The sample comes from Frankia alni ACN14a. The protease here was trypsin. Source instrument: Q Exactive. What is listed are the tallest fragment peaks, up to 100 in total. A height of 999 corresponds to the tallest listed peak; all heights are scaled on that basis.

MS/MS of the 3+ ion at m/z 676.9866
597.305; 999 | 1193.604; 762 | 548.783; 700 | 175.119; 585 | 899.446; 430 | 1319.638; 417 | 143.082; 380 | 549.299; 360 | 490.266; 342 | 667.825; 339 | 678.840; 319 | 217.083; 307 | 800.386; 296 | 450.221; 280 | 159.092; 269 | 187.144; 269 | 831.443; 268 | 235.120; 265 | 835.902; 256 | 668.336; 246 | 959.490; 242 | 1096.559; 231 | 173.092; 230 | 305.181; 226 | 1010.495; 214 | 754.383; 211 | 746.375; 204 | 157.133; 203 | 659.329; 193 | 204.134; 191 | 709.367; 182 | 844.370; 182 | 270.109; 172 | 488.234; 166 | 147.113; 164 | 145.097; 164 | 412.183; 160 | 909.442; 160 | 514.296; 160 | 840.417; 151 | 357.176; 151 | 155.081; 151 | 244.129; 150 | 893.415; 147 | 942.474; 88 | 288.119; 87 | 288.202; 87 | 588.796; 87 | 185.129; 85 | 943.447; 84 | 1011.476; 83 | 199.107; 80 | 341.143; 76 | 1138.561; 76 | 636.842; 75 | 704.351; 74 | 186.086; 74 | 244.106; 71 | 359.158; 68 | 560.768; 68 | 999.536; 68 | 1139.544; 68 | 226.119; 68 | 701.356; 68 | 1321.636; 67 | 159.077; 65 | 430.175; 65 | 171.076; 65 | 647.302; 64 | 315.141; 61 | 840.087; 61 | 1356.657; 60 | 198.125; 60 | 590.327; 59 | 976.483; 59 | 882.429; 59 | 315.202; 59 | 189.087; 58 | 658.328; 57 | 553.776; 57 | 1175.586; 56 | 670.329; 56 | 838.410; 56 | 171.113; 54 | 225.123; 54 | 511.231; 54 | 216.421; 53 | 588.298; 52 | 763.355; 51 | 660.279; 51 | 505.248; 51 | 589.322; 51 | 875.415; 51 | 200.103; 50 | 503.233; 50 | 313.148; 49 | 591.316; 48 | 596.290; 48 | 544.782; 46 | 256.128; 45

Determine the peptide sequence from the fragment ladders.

A precursor at m/z 676.9866 with charge 3+ means a neutral mass of 2027.938 Da.

We read the y series from the C-terminus, starting from water plus a proton (19.018):
y1 147.113: +128.095 = K
y2 204.134: +57.021 = G
y3 305.181: +101.047 = T
y5 490.266: +185.085 = a gap that may be A + N, or G + Q (this step gives no order)
y6 589.322: +99.056 = V
y8 831.443: +242.121 = a gap that may be E + L/I, or K + N, or N + Q (this step gives no order)
y9 959.490: +128.047 = Q
y10 1096.559: +137.069 = H
y11 1193.604: +97.045 = P
y12 1356.657: +163.053 = Y
Last y ion to whole peptide (MH+): 672.29 = an open gap

b ions, from the N-terminus, starting at a proton (1.007):
b2 143.082: +142.075 = a mass that would fit A + A
b3 244.129: +101.047 = T
b4 359.158: +115.029 = D

Given the precursor mass, the b ion at 359.158 and the y ion at 1356.657 break bonds that are 314.14 apart: a gap that may be Q + W (this step gives no order)

Putting the steps together: [gap 142.075]TD[gap 314.14]YPHQ[gap 242.121]V[gap 185.085]TGK. This is not a full sequence.

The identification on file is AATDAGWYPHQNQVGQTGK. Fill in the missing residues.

- AA: calculated 142.074, observed 142.075
- AGW: calculated 314.138, observed 314.14
- NQ: calculated 242.102, observed 242.121
- GQ: calculated 185.080, observed 185.085
The whole peptide comes to 2027.945 Da, against 2027.938 measured.

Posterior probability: 0.99
Fragment annotation: y1 at 147.113; y2 at 204.134; y3 at 305.181; y5 at 490.266; y6 at 589.322; y8 at 831.443; y9 at 959.490; y10 at 1096.559; y10(2+) at 548.783; y11 at 1193.604; y11(2+) at 597.305; y12 at 1356.657; y12(2+) at 678.840; y14(2+) at 800.386; y15(2+) at 835.902; y16(2+) at 893.415; b2 at 143.082; b3 at 244.129; b4 at 359.158; y9-NH3 at 942.474; y11-H2O at 1175.586; y11-H2O(2+) at 588.298; y11-NH3(2+) at 588.796; y12-NH3(2+) at 670.329; y13-NH3(2+) at 763.355; b3-H2O at 226.119; b4-H2O at 341.143; b5-H2O at 412.183; AT-CO internal at 145.097; AT-H2O internal at 155.081; TG internal at 159.077; AT internal at 173.092; GQ internal at 186.086; TD-CO internal at 189.087; TD internal at 217.083; PH internal at 235.120; GW internal at 244.106; ATD-H2O internal at 270.109; ATD internal at 288.119; DAGW internal at 430.175; PHQNQV internal at 704.351; Imm-W at 159.092